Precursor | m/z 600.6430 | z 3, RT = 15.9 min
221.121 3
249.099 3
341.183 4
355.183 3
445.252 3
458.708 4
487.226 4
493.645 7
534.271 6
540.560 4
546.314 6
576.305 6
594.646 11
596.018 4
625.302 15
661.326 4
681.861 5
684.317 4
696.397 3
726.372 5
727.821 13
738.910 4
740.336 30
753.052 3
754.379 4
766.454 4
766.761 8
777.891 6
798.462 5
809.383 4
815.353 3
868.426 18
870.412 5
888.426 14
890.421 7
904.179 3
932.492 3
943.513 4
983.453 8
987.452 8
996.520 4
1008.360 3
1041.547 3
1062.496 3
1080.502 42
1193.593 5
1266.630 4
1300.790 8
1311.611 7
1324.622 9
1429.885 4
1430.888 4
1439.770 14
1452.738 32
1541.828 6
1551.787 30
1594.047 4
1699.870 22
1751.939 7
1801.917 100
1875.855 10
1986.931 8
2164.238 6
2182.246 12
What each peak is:
625.30  y5
740.34  y6 +D
868.43  y7 +K
983.45  y8 +D
1080.50  y9 +P
1193.59  y10 +L
1324.62  y11 +M
1452.74  y12 +K
1551.79  y13 +V
932.49  b8
1062.50  y9-H2O
594.65  precursor-H2O+++
Best hit: TFVKMLPDKDCRYAL
Reliability: 99%
Competing matches: none found
Explained intensity: 34% | Bonds covered: 9 of 14 | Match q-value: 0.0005 | Source protein: Cofilin-1 (Cfl1, P18760) | Position in protein: 70-84 | Neutral mass: 1798.907 Da | Residues the ladder does not order: T1-F2, C11-L15

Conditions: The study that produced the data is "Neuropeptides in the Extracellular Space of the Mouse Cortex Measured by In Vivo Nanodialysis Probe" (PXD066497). In terms of species, the sample is from Mus musculus. These peptides were analyzed without prior protease digestion. The measurements were made on timsTOF Pro.